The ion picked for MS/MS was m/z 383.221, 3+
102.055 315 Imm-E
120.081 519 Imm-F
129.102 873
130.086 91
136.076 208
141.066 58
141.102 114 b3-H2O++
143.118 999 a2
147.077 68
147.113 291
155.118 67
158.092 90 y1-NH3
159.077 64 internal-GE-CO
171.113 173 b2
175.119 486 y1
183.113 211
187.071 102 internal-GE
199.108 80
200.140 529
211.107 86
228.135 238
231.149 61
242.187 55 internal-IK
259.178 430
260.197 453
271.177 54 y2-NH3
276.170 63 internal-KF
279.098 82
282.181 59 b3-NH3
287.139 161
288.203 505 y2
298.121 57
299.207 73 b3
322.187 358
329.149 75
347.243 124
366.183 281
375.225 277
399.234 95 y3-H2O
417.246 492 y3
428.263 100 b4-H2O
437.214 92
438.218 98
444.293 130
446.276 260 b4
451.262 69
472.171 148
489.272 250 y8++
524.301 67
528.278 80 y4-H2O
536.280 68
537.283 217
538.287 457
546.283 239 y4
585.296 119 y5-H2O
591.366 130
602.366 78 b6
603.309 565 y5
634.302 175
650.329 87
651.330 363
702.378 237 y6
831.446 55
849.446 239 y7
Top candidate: GIKFVGEEIR [99%]
Mods: none
Calculated monoisotopic mass: 1146.6397 Da
Share of listed intensity explained: 47%
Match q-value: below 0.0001
Precursor neutral mass: 1146.641 Da
Order not fixed by the main ion series: G1-I2

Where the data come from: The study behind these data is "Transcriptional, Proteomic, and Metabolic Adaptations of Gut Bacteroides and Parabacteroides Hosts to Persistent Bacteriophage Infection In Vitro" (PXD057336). Digestion of the proteins employed trypsin. Recorded with HCD fragmentation (instrument: Orbitrap Exploris 480).